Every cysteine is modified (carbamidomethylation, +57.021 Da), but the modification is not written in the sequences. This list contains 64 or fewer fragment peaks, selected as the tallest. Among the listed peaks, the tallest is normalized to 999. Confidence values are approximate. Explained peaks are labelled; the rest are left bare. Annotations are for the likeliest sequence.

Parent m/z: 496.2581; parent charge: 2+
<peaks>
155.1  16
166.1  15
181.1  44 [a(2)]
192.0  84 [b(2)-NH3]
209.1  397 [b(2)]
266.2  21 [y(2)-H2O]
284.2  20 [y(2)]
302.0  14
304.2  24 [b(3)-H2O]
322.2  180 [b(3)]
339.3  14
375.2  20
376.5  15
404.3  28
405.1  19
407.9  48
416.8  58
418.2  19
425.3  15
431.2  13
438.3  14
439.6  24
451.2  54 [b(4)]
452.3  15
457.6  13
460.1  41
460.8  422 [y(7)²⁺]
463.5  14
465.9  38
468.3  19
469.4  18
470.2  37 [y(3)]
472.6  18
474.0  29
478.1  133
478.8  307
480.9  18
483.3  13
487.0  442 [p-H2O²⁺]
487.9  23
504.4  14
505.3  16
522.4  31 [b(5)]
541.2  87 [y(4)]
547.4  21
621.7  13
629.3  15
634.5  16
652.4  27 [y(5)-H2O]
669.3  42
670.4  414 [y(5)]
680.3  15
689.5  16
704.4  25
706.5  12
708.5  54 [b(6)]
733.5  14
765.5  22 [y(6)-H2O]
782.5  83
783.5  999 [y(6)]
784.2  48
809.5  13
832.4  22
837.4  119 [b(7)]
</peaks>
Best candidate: AHIEAWEK(+8)
Confidence: almost certain
Close rivals: nothing close
Share of listed intensity explained: 71%
Backbone bonds with an ion: 7 of 7
Protein: Uncharacterized protein (NWMN_0347, A0A0H3K6W6)
Neutral mass: 990.502 Da
Stretches of unproven order: none

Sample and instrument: Derived from Staphylococcus aureus subsp. aureus str. Newman. Proteins were cut into peptides with trypsin. Fragmentation: CID. Low-resolution MS/MS; allow 0.5 m/z on fragment masses.